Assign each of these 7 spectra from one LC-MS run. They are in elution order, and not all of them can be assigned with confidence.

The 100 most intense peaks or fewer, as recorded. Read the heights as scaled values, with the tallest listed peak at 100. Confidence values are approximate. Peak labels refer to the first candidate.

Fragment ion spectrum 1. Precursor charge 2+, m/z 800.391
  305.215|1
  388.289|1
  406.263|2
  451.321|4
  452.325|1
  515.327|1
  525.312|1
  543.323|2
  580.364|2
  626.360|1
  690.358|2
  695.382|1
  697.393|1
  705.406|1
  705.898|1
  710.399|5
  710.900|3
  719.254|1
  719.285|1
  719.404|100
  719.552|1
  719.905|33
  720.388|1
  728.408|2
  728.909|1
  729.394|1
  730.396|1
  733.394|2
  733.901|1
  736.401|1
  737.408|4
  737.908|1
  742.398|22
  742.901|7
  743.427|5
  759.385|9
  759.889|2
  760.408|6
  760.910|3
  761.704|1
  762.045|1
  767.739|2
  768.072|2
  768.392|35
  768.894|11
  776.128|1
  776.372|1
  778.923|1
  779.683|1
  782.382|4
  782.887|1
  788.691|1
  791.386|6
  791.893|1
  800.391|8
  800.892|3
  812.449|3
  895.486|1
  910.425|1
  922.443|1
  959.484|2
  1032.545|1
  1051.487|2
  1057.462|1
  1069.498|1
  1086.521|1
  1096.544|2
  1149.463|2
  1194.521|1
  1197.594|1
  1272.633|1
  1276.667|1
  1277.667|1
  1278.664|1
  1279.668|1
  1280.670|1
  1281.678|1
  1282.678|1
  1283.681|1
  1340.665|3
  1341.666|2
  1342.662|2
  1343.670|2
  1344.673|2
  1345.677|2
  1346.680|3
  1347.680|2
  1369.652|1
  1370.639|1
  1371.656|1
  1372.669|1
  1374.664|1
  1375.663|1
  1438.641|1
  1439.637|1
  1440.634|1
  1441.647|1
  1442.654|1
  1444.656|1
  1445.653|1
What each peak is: y1 451.321, y2 580.364, y3 743.427, y4 910.425, y5 1057.462, y6 1194.521, b1 406.263, b2 543.323, b3 690.358, b6 1149.463, y4-H3PO4 812.449, y5-H3PO4 959.484, y6-H3PO4 1096.544, b2-H2O 525.312, b3-CH4SO 626.360, b4-H3PO4 759.385, b5-H3PO4 922.443, b6-H3PO4 1051.487, a2 515.327, p-CH4SO^2 768.392, p-H2O^2 791.386, p^2 800.391, cleaved tag 305.215, y1+i 452.325, p-CH4SO^2+i 768.894, p-H2O^2+i 791.893, p^2+i 800.892
Peptide: [TMTpro]-THM[Oxidation]S[Phospho]YEK[TMTpro]
Certainty: near certain, 99%
Calculated mass: 1598.7661 Da

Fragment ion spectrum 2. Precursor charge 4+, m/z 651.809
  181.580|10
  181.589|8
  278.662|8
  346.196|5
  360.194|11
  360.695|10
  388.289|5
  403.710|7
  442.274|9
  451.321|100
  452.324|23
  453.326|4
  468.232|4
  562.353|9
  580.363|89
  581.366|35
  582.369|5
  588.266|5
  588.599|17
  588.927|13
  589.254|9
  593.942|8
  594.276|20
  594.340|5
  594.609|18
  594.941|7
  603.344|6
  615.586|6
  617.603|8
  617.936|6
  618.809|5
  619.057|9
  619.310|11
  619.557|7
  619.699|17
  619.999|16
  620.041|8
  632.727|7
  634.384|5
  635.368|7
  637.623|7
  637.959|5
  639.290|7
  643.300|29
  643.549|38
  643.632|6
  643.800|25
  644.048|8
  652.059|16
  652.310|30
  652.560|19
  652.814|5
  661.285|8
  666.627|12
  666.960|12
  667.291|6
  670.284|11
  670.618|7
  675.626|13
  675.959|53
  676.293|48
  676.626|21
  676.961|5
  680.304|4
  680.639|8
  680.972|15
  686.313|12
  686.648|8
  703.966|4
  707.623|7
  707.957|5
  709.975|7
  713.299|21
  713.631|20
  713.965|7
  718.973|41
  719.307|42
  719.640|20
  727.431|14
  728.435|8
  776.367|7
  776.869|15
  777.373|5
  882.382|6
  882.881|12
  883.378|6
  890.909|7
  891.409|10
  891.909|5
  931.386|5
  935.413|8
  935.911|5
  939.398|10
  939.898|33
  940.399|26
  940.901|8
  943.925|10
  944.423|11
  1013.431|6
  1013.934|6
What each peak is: y1 451.321, y2 580.363, y3 727.431, b1 442.274, b2^2 278.662, b3^2 360.194, b4^2 403.710, b5^2 468.232, b11^2 882.382, b12^2 939.398, b13^3 675.626, y2-H2O 562.353, y11-H2O^2 890.909, b10-H3PO4^2 776.367, b3^2+i 360.695, y1+i 452.324, y1+2i 453.326, y2+i 581.366, y2+2i 582.369, y3+i 728.435, b11^2+i 882.881, b11^2+2i 883.378, y11-H2O^2+i 891.409, y11-H2O^2+2i 891.909
Peptide: [TMTpro]-HNYSENRNS[Phospho]YNNFEK[TMTpro]
Certainty: very likely, 95%
Calculated mass: 2603.2051 Da

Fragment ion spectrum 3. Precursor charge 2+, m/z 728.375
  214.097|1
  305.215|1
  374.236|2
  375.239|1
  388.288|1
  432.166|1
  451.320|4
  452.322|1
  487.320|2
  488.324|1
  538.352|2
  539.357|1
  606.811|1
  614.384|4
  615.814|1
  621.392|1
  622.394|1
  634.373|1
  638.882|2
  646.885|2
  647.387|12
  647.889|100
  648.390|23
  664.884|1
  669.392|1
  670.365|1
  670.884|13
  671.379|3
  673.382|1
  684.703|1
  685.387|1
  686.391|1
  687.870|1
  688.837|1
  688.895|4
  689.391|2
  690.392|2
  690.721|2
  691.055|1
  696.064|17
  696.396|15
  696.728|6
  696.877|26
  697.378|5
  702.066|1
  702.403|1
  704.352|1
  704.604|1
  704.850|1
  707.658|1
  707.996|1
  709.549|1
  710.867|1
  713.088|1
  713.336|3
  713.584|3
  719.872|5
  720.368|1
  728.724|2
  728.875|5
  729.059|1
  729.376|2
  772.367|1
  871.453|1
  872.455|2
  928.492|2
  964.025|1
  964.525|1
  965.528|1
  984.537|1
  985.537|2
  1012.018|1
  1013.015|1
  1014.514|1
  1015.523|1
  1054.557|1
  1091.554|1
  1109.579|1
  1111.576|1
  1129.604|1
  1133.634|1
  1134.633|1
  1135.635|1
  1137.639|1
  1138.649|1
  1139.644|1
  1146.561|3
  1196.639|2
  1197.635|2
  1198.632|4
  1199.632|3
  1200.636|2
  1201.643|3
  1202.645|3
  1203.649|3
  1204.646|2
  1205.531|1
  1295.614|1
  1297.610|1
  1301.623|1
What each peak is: y1 451.320, y2 538.352, y3 685.387, y5 871.453, y6 984.537, y3-CH4SO 621.392, b2-H3PO4 487.320, b4-H3PO4 673.382, p-NH3^2 719.872, cleaved tag 305.215, y1+i 452.322, b2-H3PO4+i 488.324, y2+i 539.357, p-NH3^2+i 720.368
Peptide: [TMTpro]-S[Phospho]LGEM[Oxidation]SK[TMTpro]
Certainty: very likely, 90%
Calculated mass: 1454.7337 Da

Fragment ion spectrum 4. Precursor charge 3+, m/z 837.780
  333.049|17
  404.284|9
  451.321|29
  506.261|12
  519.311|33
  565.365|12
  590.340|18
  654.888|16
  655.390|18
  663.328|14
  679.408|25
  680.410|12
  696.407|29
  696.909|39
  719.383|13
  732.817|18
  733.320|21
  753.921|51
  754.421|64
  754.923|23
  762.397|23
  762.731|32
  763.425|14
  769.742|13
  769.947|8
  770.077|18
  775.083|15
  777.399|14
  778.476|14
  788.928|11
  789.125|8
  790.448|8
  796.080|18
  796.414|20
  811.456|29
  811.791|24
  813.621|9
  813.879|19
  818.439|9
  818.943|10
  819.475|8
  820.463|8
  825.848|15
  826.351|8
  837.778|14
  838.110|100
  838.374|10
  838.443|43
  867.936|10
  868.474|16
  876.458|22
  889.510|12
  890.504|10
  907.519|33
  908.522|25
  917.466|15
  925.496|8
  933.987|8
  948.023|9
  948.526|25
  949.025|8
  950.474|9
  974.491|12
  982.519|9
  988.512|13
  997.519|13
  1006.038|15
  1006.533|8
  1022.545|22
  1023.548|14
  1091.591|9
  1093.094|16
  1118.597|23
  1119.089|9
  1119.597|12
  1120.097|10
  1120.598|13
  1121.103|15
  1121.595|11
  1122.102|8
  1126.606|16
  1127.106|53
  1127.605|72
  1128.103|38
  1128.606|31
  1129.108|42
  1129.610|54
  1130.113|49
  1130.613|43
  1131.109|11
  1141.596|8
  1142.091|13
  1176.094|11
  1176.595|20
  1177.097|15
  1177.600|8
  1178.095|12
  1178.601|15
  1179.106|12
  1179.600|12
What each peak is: y1 451.321, y2 565.365, y3 679.408, y4 778.476, y5 907.519, y6 1022.545, y8^2 818.439, b1 404.284, b2 519.311, b4 777.399, b5 876.458, b6^2 654.888, y5-H2O 889.510, y11-H3PO4^2 948.023, b7-H3PO4^2 696.407, b8-H3PO4^2 753.921, p^3 837.778, b6^2+i 655.390, y3+i 680.410, b7-H3PO4^2+i 696.909, b8-H3PO4^2+i 754.421, b8-H3PO4^2+2i 754.923, y8^2+i 818.943, y5+i 908.522, y6+i 1023.548
Peptide: [TMTpro]-VDEEVK[TMTpro]T[Phospho]DEVNNK[TMTpro]
Certainty: near certain, 99%
Calculated mass: 2510.3087 Da

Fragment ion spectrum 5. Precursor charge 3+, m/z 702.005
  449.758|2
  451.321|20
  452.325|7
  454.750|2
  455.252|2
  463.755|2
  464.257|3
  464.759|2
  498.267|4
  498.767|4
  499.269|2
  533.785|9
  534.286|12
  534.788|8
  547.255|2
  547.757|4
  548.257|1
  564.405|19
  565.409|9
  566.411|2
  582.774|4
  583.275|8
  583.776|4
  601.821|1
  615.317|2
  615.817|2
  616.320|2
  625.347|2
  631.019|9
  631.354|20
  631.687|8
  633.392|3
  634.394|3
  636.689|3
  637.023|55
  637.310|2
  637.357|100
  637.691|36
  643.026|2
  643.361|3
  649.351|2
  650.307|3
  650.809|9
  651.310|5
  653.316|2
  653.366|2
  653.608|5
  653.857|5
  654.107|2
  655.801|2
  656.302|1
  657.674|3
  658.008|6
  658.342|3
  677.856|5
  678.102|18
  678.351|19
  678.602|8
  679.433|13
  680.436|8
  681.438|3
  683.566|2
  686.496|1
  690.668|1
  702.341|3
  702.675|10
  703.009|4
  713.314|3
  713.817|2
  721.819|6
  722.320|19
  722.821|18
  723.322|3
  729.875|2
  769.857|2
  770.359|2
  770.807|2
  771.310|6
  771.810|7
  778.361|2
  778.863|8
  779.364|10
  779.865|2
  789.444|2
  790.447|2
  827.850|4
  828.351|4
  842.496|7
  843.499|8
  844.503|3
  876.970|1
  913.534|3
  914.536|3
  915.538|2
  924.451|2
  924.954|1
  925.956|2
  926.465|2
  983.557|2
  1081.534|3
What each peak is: y1 451.321, y2 564.405, y3 679.433, y4 842.496, y5 913.534, b3 633.392, b10^2 770.807, b5-H3PO4 789.444, b6-H3PO4^2 463.755, b7-H3PO4^2 547.255, b8-H3PO4^2 582.774, b10-H3PO4^2 721.819, b11-H3PO4^2 778.361, y1+i 452.325, y2+i 565.409, y2+2i 566.411, b3+i 634.394, y3+i 680.436, y3+2i 681.438, b5-H3PO4+i 790.447, y5+i 914.536, y5+2i 915.538
Peptide: [TMTpro]-TQVSS[Phospho]HS[Phospho]AYDLK[TMTpro]
Certainty: toss-up, 50%
Alternatives: [TMTpro]-TQVS[Phospho]SHS[Phospho]AYDLK[TMTpro] (toss-up, 50%)

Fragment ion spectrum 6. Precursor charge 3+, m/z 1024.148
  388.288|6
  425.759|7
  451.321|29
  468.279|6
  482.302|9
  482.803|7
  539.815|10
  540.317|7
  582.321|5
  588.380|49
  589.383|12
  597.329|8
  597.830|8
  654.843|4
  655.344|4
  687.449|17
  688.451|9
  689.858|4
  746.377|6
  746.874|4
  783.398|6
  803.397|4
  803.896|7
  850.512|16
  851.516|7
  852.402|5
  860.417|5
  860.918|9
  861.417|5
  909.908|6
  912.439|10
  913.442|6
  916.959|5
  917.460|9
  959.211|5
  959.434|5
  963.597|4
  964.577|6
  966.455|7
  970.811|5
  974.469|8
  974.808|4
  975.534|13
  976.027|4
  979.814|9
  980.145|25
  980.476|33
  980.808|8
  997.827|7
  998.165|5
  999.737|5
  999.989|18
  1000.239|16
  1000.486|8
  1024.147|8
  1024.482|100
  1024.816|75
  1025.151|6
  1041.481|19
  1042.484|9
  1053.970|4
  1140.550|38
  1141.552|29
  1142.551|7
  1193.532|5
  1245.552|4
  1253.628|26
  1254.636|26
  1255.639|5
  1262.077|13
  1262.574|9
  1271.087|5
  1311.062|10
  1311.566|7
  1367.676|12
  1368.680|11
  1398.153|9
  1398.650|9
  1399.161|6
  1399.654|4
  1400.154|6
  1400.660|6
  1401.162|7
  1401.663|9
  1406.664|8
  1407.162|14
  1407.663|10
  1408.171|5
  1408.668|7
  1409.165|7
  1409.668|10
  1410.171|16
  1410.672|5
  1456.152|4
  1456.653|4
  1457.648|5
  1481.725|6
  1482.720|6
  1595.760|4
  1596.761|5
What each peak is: y1 451.321, y2 588.380, y3 687.449, y4 850.512, y4^2 425.759, y5 963.597, y5^2 482.302, y6^2 539.815, y7^2 597.329, y8^2 654.843, b1 468.279, b2 582.321, b4 783.398, b5 912.439, b6 1041.481, b7 1140.550, b8 1253.628, b9 1367.676, b10 1481.725, b11 1595.760, y10-H3PO4^2 746.377, y11-H3PO4^2 803.397, y12-H3PO4^2 860.417, y13-H3PO4^2 916.959, p^3 1024.147, y5^2+i 482.803, y6^2+i 540.317, y2+i 589.383, y7^2+i 597.830, y8^2+i 655.344, y3+i 688.451, y10-H3PO4^2+i 746.874, y11-H3PO4^2+i 803.896, y4+i 851.516, y12-H3PO4^2+i 860.918, y12-H3PO4^2+2i 861.417, b5+i 913.442, y13-H3PO4^2+i 917.460, b6+i 1042.484, b7+i 1141.552, b7+2i 1142.551, b8+i 1254.636, b8+2i 1255.639, b9+i 1368.680, b10+i 1482.720, b11+i 1596.761
Peptide: [TMTpro]-YNSNEEVLNNNS[Phospho]DDDLYVHK[TMTpro]
Certainty: near certain, 99%
Calculated mass: 3069.4214 Da

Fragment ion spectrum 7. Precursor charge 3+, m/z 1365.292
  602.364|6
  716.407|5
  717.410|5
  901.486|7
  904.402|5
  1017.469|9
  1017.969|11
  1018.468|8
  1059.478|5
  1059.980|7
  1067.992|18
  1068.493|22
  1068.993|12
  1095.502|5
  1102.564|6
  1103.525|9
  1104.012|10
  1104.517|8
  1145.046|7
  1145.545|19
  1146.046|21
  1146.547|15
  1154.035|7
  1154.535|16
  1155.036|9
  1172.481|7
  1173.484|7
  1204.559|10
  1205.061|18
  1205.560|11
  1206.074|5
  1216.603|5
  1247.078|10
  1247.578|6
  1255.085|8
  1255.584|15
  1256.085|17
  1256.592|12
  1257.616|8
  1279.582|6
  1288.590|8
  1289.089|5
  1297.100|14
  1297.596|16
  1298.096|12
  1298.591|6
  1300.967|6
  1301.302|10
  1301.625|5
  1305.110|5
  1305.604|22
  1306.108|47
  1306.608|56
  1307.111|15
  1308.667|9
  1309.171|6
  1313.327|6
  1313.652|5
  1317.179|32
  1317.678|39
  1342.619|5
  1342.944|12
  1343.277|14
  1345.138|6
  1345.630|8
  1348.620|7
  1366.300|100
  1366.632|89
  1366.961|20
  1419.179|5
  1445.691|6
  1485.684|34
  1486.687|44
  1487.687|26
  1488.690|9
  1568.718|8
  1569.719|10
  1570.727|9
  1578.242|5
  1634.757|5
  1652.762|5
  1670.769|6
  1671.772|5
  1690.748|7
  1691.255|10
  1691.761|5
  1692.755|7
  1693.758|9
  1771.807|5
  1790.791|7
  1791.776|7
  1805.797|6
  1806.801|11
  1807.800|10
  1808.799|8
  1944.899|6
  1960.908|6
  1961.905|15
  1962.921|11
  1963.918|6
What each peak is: y5 602.364, y6 716.407, y8 901.486, y10 1102.564, y11 1216.603, y16 1805.797, y24^2 1305.110, b7 1172.481, b10 1485.684, b15 1960.908, b11-H2O 1568.718, b11-NH3 1569.719, b13-NH3 1771.807, y6+i 717.410, b7+i 1173.484, b10+i 1486.687, b10+2i 1487.687, b10+3i 1488.690, b11-NH3+i 1570.727, y16+i 1806.801, y16+2i 1807.800, y16+3i 1808.799
Peptide: [TMTpro]-EDS[Phospho]INNDSIITTTTATNINSC[Carbamidomethyl]NNNSNNANSLLNR
Certainty: near certain, 99%
Calculated mass: 4092.8616 Da

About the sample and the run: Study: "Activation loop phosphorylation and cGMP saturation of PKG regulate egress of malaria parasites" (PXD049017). The material is from Plasmodium falciparum 3D7. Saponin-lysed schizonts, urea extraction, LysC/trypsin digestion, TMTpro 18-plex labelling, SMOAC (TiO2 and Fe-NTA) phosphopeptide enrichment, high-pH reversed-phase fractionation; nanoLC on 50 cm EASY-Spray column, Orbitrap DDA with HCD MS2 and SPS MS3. Sample conditions: strain: 3D7; material: schizonts; treatment: compound 2 for 2 h then washout for 15 min; extract: phosphopeptides (SMOAC TiO2 and Fe-NTA), high pH reversed-phase fraction; tmt mix: PKG-GFP control, pkg T695A and pkg T695E lines (rapamycin treated), 3 biological x 2 technical replicates; fraction: 4. The proteins had been digested by trypsin. Fragmentation was carried out by CID, with Orbitrap Eclipse as the instrument.